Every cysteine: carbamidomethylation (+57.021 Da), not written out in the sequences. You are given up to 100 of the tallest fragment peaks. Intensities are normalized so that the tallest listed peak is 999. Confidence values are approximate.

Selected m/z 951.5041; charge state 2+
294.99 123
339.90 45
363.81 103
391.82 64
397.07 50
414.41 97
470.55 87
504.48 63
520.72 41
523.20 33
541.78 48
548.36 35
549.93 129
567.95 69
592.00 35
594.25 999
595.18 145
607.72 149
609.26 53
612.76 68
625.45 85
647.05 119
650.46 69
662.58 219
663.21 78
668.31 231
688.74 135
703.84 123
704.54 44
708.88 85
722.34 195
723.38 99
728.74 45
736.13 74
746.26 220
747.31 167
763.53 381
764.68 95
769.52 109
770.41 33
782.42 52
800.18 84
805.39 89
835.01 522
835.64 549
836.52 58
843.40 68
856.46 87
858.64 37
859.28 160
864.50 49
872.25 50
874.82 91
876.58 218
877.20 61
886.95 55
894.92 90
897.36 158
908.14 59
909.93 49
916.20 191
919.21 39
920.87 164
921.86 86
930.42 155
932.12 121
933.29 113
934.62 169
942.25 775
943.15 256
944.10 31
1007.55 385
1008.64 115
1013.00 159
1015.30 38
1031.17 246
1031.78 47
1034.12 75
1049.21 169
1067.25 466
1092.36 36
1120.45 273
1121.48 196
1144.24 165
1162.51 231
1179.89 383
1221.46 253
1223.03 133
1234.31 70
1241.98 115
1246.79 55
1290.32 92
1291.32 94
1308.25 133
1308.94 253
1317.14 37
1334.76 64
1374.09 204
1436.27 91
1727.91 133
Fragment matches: 594.25 -> y5; 722.34 -> y6; 835.64 -> y7; 1007.55 -> y9; 504.48 -> y9++; 1120.45 -> y10; 1221.46 -> y11; 1334.76 -> y12; 843.40 -> y15++; 886.95 -> y16++; 782.42 -> b7; 1067.25 -> b10; 1727.91 -> b16; 663.21 -> b6-H2O; 1162.51 -> b11-H2O; 942.25 -> precursor-H2O++; 595.18 -> y5 13C; 723.38 -> y6 13C; 836.52 -> y7 13C; 1008.64 -> y9 13C; 1121.48 -> y10 13C
Peptide matches:
1. ESFGFLTLGDLKPGQHR | confident
Chemical formula: C86H132N24O25 | Share of listed intensity explained: 36% | Protein match: Pseudouridine synthase (C8U37_10762, A0A2T5ILJ4) | Organism: Trichococcus patagoniensis | Observed mass: 1900.994 Da

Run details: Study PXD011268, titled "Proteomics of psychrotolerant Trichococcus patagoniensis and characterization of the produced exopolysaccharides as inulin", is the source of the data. organism=Trichococcus patagoniensis. Sample details: strain: DSM 18806T; material: cells; treatment: growth at 0 °C; extract: French press lysate, in-gel tryptic digest; fraction: gel slice d. Digestion was done with trypsin. Instrument: LTQ Orbitrap (fragmentation by CID). The fragment scans are low resolution (about ±0.5 m/z).